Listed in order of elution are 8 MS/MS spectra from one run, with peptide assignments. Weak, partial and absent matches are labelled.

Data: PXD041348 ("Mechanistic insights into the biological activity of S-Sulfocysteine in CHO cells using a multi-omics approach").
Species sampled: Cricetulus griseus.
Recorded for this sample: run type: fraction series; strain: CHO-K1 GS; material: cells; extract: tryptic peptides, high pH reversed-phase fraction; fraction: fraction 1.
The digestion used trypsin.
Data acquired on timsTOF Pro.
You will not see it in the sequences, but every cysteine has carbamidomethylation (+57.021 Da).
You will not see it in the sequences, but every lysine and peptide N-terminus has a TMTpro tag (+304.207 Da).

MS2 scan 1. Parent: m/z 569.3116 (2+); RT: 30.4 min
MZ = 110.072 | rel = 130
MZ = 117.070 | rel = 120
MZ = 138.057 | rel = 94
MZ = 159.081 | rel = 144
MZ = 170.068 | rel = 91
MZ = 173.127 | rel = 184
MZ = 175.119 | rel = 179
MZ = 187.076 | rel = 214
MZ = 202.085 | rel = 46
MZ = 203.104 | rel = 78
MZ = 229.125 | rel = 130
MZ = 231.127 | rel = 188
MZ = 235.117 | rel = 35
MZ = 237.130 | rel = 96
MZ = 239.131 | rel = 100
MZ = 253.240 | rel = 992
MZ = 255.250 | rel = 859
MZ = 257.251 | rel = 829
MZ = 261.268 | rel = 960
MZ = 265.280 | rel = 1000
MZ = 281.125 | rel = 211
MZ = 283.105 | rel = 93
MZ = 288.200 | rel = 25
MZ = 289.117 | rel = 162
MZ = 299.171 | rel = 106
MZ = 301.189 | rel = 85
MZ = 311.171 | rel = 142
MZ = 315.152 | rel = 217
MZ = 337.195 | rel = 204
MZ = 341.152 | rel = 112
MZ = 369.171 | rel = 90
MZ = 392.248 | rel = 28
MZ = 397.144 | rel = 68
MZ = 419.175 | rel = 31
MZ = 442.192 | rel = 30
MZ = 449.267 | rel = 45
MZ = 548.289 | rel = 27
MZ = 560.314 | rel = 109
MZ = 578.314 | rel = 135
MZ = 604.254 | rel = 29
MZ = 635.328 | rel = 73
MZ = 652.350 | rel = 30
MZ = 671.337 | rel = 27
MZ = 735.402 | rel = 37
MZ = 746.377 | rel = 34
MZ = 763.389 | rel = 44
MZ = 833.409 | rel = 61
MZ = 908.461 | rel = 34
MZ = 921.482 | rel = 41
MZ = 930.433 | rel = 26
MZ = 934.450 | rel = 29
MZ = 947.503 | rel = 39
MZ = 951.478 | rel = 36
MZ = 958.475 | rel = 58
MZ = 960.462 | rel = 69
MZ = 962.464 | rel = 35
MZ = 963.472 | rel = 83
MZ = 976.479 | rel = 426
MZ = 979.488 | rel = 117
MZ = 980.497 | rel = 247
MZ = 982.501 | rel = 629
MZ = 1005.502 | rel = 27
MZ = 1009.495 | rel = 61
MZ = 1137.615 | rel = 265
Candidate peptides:
#1 SGEGQSLR - strong
Formula: C40[13C]7H81N13[15N]2O17; Monoisotopic mass: 1136.6110 Da; Matched intensity: 9%; Organism: Cricetulus griseus; Residues whose order the peaks leave open: none
Explained peaks: y1 (175.12), y2 (288.20), b1 (392.25), b2 (449.27), y5 (560.31), b3 (578.31), b4 (635.33), y6-H2O (671.34), y7 (746.38), b5 (763.39), prec (1137.62)

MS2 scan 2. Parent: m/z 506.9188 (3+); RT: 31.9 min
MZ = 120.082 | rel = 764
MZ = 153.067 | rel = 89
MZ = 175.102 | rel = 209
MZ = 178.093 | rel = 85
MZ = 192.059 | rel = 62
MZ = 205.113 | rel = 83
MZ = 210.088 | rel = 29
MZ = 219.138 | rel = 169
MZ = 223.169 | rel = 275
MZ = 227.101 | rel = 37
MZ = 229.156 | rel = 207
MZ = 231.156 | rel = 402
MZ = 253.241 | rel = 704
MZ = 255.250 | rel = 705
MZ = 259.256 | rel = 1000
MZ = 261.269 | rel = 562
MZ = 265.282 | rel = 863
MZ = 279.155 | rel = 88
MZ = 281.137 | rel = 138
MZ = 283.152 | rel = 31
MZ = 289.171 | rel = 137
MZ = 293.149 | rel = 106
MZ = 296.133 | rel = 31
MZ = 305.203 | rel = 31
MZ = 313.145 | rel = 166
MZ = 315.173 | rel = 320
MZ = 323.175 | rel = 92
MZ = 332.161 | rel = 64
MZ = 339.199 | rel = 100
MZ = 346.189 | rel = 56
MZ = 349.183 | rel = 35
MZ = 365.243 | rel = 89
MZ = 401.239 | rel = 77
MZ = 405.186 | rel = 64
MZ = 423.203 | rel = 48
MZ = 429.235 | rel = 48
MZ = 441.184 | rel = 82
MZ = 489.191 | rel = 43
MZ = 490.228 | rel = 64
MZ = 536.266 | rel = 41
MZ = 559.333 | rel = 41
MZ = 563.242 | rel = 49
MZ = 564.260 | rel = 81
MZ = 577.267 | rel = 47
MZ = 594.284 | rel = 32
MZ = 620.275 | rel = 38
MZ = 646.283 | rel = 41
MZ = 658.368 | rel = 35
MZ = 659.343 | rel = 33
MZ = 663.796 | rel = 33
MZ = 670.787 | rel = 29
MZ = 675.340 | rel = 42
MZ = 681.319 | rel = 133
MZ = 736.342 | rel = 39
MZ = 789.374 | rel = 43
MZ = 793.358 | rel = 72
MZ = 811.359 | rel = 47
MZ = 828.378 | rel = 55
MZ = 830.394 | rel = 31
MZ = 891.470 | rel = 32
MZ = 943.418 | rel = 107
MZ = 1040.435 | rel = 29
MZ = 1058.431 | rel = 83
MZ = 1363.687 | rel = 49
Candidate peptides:
#1 RDDFSSGTSSR - strong
Formula: C55[13C]7H100N18[15N]2O24; Monoisotopic mass: 1517.7395 Da; Matched intensity: 16%; Organism: Cricetulus griseus; Residues whose order the peaks leave open: S6-T8, S9-R11
Explained peaks: imm. F (120.08), y3-NH3 (332.16), b3++ (346.19), y3 (349.18), y5-NH3 (490.23), y6-NH3 (577.27), y6 (594.28), y7 (681.32), y8-NH3 (811.36), y8 (828.38), y9 (943.42), y10-H2O (1040.44), y10 (1058.43)

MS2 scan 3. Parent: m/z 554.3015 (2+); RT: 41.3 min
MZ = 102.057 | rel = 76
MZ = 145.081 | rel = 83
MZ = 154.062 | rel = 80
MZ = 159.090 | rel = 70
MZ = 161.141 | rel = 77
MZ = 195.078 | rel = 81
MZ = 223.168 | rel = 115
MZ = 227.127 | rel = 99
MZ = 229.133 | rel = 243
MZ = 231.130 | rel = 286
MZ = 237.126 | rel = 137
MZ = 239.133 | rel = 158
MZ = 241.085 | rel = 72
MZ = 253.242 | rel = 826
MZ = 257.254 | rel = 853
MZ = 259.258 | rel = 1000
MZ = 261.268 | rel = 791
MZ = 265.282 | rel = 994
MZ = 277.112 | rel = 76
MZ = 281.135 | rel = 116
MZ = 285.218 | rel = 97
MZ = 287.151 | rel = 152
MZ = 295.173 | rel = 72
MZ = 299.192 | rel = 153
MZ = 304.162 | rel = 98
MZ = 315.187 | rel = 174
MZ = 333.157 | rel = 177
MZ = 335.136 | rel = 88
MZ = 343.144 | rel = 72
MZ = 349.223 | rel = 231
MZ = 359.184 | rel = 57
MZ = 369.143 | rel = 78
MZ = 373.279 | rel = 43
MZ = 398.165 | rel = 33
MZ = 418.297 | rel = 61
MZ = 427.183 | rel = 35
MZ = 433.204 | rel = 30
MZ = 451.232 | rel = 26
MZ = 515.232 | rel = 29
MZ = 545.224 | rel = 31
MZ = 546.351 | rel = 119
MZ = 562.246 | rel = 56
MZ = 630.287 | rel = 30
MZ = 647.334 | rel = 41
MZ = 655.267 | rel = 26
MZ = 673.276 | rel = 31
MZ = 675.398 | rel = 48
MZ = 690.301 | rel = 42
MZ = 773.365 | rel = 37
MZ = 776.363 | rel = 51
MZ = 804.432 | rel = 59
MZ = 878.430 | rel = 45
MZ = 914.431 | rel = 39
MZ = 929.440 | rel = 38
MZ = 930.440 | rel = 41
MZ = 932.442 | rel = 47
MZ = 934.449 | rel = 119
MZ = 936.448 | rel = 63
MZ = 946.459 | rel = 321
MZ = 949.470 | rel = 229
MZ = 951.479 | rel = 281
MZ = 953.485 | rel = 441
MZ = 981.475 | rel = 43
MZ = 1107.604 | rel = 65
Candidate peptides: unassigned

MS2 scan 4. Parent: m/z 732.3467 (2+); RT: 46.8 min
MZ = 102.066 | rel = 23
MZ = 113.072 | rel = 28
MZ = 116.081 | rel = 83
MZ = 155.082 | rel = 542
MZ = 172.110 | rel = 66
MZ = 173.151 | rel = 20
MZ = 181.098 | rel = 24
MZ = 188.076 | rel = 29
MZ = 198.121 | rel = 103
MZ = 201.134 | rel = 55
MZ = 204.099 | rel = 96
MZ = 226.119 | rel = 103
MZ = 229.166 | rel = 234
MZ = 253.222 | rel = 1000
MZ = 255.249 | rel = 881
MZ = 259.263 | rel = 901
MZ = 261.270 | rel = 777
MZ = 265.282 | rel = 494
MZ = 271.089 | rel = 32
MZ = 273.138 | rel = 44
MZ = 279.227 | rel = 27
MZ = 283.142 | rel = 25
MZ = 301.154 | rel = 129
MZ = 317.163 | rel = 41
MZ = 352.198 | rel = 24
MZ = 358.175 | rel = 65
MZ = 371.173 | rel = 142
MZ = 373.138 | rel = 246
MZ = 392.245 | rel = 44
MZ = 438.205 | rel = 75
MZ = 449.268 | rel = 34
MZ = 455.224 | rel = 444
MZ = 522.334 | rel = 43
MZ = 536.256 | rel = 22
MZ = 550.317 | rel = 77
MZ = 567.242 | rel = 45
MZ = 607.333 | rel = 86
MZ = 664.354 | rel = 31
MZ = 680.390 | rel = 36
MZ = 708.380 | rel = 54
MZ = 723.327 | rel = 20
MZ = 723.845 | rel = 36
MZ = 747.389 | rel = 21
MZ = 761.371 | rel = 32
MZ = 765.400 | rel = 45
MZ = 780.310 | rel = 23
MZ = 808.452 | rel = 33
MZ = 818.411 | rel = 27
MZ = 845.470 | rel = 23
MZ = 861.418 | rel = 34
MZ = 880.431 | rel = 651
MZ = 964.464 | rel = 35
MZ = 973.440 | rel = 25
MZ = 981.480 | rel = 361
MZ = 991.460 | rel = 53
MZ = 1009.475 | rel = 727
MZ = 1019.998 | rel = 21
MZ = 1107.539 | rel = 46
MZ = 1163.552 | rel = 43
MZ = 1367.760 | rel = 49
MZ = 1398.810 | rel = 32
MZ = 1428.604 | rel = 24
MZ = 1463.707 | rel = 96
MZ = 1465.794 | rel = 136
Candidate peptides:
#1 SGTGTGDEPGPQG - very strong
Formula: C53[13C]7H95N15[15N]2O25; Monoisotopic mass: 1462.6861 Da; Matched intensity: 32%; Residues whose order the peaks leave open: Q12-G13
Explained peaks: y2 (204.10), y3-H2O (283.14), y3 (301.15), y4 (358.18), b1 (392.25), y5-NH3 (438.21), b2 (449.27), y5 (455.22), b3 (550.32), y6-NH3 (567.24), b4 (607.33), a5 (680.39), b5 (708.38), prec-NH3++ (723.85), b6-H2O (747.39), b6 (765.40), b7 (880.43), a8 (981.48), b8-H2O (991.46), b8 (1009.48), b10 (1163.55)

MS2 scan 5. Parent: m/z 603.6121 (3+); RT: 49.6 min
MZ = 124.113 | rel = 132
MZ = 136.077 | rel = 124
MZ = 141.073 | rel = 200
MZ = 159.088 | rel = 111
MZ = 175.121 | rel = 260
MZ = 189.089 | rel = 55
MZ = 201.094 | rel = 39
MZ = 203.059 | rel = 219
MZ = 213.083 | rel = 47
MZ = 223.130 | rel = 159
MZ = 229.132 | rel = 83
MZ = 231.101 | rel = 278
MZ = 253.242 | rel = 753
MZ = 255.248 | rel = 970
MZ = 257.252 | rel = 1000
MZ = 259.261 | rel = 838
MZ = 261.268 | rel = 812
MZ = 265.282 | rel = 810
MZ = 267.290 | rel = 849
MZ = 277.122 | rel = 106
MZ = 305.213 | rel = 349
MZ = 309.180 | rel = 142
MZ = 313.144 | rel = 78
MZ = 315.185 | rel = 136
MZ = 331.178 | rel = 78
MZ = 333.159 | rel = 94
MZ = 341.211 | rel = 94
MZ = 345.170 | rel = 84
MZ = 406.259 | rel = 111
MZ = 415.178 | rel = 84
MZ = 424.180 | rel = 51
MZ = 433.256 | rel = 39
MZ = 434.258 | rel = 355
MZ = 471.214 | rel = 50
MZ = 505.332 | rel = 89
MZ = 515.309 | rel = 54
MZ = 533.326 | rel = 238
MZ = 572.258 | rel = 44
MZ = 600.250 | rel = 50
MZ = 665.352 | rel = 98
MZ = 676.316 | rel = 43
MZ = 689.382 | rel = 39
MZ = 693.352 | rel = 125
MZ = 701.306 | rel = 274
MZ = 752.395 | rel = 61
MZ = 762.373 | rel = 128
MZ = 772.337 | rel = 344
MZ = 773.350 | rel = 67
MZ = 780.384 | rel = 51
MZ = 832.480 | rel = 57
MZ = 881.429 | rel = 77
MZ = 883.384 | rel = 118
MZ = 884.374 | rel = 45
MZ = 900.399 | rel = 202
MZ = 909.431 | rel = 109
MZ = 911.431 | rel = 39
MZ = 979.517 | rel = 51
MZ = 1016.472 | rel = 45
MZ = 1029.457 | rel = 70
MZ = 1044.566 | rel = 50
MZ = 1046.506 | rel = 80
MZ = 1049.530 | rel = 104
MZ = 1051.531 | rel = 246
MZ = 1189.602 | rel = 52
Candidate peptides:
#1 EVCSEQAET(-h2o)GPCR - moderate
Explained peaks: y1 (175.12), whole tag (305.21), a1 (406.26), y3-NH3 (415.18), b1 (434.26), y4-H2O (471.21), a2 (505.33), b2-H2O (515.31), b2 (533.33), y5 (572.26), a3 (665.35), b3 (693.35), y6 (701.31), a4 (752.40), b4-H2O (762.37), y7 (772.34), b4 (780.38), y8-NH3 (883.38), y8 (900.40), b5 (909.43), y9 (1029.46)

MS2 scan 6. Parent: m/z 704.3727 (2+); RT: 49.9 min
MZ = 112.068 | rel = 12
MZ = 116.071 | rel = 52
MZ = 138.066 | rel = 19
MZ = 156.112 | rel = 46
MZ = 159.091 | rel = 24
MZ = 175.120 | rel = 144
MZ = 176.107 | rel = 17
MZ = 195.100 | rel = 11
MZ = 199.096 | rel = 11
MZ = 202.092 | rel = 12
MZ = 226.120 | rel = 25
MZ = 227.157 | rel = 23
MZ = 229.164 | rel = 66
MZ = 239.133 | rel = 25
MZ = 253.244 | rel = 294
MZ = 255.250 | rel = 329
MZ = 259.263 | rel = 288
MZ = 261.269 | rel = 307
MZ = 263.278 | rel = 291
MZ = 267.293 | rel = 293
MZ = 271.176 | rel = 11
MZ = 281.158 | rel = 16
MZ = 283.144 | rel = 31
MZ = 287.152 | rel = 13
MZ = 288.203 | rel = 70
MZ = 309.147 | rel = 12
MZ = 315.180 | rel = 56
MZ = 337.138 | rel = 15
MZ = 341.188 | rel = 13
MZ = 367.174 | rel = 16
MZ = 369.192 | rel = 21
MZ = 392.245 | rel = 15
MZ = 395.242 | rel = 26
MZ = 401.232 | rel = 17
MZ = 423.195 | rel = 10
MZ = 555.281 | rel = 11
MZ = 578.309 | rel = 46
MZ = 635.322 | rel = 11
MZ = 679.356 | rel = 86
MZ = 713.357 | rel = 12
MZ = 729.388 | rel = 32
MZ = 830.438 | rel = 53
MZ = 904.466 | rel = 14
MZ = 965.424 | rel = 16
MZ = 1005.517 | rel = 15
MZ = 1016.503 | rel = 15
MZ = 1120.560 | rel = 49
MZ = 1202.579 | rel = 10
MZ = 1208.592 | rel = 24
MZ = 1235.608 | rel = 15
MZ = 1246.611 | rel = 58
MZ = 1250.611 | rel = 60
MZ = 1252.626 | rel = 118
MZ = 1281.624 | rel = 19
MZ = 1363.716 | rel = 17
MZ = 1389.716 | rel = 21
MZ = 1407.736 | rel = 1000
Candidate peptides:
#1 SGETPQTDIR - strong
Formula: C52[13C]7H99N15[15N]2O22; Monoisotopic mass: 1406.7326 Da; Matched intensity: 36%; Residues whose order the peaks leave open: G2-E3, P5-Q6
Explained peaks: y1 (175.12), y2-NH3 (271.18), y2 (288.20), b1 (392.25), b3 (578.31), b4 (679.36), y6 (729.39), y7 (830.44), b6 (904.47), b7 (1005.52), y9 (1016.50), b8 (1120.56), prec (1407.74)

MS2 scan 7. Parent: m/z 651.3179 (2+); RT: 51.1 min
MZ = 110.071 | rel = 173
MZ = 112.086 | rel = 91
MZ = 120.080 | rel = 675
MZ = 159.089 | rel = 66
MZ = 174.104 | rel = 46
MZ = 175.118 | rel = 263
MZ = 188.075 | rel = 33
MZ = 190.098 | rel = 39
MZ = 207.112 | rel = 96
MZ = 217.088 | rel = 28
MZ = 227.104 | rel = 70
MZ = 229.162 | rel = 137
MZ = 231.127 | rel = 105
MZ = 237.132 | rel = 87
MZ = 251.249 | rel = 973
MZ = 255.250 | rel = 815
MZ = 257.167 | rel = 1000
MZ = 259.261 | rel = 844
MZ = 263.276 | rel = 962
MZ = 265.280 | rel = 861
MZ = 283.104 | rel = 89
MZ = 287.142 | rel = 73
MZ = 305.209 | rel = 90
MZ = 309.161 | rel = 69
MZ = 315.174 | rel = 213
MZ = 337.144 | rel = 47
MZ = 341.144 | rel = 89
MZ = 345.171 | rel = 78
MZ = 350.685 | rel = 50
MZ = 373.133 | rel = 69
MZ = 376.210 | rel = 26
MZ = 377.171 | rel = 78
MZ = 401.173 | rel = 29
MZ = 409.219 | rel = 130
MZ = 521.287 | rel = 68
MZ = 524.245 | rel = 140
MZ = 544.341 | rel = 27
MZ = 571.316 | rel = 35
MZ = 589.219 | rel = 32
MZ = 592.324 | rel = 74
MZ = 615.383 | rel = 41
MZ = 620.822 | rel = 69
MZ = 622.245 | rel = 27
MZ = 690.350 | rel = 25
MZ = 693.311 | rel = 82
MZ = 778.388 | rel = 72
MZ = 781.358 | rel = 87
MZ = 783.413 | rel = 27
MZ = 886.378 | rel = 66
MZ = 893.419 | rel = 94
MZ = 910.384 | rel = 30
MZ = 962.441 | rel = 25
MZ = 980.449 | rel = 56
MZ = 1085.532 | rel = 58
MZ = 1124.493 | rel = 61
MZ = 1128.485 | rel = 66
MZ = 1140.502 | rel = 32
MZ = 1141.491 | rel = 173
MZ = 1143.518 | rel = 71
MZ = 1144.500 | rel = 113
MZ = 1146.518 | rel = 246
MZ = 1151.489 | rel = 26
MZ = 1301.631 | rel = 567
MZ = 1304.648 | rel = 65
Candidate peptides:
#1 SEAADDSFR - strong
Formula: C48[13C]7H85N13[15N]2O21; Monoisotopic mass: 1300.6220 Da; Matched intensity: 21%; Residues whose order the peaks leave open: A4-D5
Explained peaks: imm. R-NH3 (112.09), imm. F (120.08), y1 (175.12), y3 (409.22), b2 (521.29), y4 (524.25), b3 (592.32), y5-NH3 (622.25), b5 (778.39), b6 (893.42), y8 (910.38), b7-H2O (962.44), b7 (980.45), prec (1301.63)

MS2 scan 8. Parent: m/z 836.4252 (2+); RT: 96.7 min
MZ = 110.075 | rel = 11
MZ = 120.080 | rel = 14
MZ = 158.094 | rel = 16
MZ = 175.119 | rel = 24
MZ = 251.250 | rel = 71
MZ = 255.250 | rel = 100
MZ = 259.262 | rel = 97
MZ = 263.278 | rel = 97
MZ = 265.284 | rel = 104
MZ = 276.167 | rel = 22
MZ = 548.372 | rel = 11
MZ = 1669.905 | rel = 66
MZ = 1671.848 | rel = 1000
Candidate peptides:
#1 AGEDFSIVASDTR - weak
Explained peaks: imm. F (120.08), y1-NH3 (158.09), y1 (175.12), y2 (276.17), prec (1671.85)